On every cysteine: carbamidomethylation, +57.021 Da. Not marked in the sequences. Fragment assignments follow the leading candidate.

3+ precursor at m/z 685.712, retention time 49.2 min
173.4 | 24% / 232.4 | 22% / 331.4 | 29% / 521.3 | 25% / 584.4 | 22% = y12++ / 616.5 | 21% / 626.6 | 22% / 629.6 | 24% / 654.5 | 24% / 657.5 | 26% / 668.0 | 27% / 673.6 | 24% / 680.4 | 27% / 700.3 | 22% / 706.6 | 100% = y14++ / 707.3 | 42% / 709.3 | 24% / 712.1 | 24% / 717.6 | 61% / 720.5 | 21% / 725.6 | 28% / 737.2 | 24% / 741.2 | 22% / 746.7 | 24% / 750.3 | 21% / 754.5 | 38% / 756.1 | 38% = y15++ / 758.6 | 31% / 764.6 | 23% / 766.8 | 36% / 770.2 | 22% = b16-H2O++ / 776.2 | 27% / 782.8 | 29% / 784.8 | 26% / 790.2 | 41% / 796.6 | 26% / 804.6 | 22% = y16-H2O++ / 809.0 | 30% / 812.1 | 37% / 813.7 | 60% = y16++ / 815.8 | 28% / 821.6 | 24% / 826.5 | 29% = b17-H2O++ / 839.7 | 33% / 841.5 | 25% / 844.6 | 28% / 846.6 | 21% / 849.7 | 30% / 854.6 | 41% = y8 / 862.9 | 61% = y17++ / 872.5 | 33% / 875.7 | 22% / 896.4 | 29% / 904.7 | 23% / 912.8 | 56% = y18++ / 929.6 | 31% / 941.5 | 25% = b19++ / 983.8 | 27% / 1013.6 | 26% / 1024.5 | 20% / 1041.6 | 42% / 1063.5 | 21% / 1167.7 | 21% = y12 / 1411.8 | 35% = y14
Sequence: CAVVDVPFGGAKAGVKINPR (confidence 90%)
Molecular formula: C91H151N27O25S; Backbone bonds with an ion: 8 of 19; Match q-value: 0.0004; Observed mass: 2054.114 Da

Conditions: The sample was sourced from Pogona vitticeps. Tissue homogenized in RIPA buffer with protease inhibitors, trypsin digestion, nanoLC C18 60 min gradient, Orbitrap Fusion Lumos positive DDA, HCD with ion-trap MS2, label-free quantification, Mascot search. Cleavage enzyme: trypsin. The data come from Orbitrap Fusion Lumos. Expect fragment mass errors of up to 0.5 m/z.